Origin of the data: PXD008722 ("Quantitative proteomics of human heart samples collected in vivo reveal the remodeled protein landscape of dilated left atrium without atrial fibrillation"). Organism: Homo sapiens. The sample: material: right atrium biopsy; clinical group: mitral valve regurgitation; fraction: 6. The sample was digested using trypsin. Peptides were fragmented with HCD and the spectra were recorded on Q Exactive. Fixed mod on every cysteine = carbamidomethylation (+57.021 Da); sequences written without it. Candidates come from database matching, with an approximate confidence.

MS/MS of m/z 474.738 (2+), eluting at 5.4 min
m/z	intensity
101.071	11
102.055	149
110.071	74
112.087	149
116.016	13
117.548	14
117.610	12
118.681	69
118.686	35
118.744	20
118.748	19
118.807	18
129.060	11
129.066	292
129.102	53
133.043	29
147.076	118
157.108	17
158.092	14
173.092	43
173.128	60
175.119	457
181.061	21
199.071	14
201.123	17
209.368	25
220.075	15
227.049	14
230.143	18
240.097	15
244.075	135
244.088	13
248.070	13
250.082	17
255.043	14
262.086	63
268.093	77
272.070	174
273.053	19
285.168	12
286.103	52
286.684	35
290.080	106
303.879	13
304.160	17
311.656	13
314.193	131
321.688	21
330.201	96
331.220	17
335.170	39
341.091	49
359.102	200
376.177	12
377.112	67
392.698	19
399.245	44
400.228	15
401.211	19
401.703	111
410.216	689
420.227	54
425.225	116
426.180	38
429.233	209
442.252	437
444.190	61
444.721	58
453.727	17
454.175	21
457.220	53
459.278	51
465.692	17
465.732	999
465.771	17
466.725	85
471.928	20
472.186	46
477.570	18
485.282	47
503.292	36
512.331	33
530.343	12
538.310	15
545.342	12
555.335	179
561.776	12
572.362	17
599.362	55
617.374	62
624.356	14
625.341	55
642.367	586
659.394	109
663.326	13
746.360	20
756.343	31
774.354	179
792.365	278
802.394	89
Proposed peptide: ECSIQRR [0.99]
Calculated monoisotopic mass: 947.4607 Da
Matched intensity: 66%
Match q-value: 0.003
Observed mass: 947.461 Da
Fragment ions: 465.732: parent-H2O²⁺ | 410.216: y6²⁺ | 642.367: y5-NH3 | 175.119: y1 | 442.252: y3-NH3 | 359.102: b3-H2O | 555.335: y4-NH3 | 774.354: b6 | 272.070: b2-H2O | 102.055: a1 | 112.087: imm R-NH3 | 314.193: y2-NH3 | 401.703: y6-NH3²⁺ | 659.394: y5 | 290.080: b2 | 330.201: y5²⁺ | 802.394: y6-NH3 | 377.112: b3 | 262.086: a2 | 173.128: int SI-CO | 459.278: y3 | 485.282: int SIQR | 472.186: b4-H2O | 286.684: y4²⁺ | 756.343: b6-H2O | 133.043: imm C(cam) | 321.688: y5-NH3²⁺ | 746.360: a6 | 401.211: y6-H2O²⁺ | 572.362: y4 | 331.220: y2 | 201.123: int SI | 157.108: y1-H2O | 220.075: int CS-CO | 158.092: y1-NH3 | 248.070: int CS | 285.168: int QR | 101.071: imm Q